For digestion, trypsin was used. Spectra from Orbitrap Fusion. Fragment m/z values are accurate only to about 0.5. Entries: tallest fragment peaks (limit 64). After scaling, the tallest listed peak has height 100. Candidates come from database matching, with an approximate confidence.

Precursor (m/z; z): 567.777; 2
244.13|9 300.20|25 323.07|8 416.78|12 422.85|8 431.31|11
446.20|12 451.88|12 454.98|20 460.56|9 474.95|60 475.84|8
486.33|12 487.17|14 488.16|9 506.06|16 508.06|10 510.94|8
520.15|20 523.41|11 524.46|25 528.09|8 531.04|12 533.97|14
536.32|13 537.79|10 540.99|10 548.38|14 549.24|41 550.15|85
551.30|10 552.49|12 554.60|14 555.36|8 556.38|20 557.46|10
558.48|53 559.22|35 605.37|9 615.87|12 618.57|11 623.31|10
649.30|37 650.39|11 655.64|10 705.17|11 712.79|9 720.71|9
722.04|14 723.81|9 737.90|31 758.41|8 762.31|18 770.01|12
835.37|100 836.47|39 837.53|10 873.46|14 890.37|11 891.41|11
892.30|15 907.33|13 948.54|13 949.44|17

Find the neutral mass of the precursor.
Take the m/z, subtract 1.00728, multiply what remains by 2, and you get 1133.539 Da.

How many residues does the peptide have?
Number of residues: 9.

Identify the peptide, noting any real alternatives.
{"DALWEFEPK": "secure, 99%"}

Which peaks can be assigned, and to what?
y6	835.37
y7++	474.95
precursor-H2O++	558.48
y6 M+1	836.47
y5	649.30
b3	300.20
y4	520.15
b6	762.31
y7	948.54
y5 M+1	650.39
b7	891.41
y2	244.13

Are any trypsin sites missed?
Missed cleavages: none.

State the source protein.
V-type proton ATPase catalytic subunit A (KP509_37G042600, A0A8T2Q8K7), residues 133 to 141.

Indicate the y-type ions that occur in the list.
y2, y4, y5, y6 and y7.

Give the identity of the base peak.
The ion y6 accounts for m/z 835.37: the last 6 residues (WEFEPK), charge 1+.